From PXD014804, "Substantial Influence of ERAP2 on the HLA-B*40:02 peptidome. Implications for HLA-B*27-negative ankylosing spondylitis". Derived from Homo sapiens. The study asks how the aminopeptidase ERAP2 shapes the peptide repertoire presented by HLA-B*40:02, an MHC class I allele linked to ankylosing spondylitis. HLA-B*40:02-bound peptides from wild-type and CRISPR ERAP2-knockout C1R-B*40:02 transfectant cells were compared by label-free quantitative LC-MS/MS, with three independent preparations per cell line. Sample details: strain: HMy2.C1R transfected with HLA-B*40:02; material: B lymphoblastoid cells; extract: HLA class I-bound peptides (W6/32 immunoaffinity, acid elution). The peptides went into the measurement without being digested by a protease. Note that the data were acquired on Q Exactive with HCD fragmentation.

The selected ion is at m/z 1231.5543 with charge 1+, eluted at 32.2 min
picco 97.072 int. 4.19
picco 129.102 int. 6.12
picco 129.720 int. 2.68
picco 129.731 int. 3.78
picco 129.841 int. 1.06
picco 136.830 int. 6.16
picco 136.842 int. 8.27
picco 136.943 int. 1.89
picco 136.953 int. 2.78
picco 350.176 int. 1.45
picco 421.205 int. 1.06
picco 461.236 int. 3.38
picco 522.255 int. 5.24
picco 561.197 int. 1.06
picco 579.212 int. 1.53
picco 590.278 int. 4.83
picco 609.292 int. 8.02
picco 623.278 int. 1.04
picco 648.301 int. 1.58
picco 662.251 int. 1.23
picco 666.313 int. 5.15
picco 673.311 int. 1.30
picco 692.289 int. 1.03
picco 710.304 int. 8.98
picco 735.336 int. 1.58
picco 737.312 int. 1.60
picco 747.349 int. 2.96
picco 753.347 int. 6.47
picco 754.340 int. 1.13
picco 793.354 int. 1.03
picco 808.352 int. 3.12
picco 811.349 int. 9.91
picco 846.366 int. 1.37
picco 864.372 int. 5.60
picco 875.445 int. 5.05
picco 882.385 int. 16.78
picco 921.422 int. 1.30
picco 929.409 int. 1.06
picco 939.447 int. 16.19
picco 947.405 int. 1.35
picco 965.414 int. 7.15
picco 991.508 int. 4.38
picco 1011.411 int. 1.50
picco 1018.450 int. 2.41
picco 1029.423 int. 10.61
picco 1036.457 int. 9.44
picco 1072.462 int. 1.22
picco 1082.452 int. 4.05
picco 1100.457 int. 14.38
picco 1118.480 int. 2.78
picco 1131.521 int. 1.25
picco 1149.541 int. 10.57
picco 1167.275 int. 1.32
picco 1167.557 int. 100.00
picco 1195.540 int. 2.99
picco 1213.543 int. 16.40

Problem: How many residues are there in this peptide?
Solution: 11 residues.

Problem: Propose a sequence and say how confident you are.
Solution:
- YEKTSGSEM[+15.9949]AL: 99%

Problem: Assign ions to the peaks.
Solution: [(1167.56, "p-CH4SO"), (882.39, "b8"), (1213.54, "p-H2O"), (939.45, "y9"), (1100.46, "b10"), (1029.42, "b9"), (811.35, "y8"), (1036.46, "b10-CH4SO"), (710.30, "y7"), (609.29, "b5"), (753.35, "b7"), (864.37, "b8-H2O"), (522.26, "b4"), (666.31, "b6"), (875.45, "y9-CH4SO"), (1082.45, "b10-H2O"), (747.35, "y8-CH4SO"), (735.34, "b7-H2O"), (648.30, "b6-H2O"), (1011.41, "b9-H2O"), (350.18, "y3"), (921.42, "y9-H2O"), (1072.46, "a10"), (421.21, "b3"), (623.28, "y6"), (692.29, "y7-H2O"), (793.35, "y8-H2O")]

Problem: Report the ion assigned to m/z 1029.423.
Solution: m/z 1029.423 is labelled b9, which refers to the first 9 residues (YEKTSGSEM), charge 1+.

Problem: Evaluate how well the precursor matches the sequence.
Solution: Using the theoretical m/z of 1231.5511, one obtains an error of +2.6 ppm.

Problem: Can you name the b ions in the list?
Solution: b3, b4, b5, b6, b7, b8, b9 and b10.

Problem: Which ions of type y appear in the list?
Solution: y3, y6, y7, y8 and y9.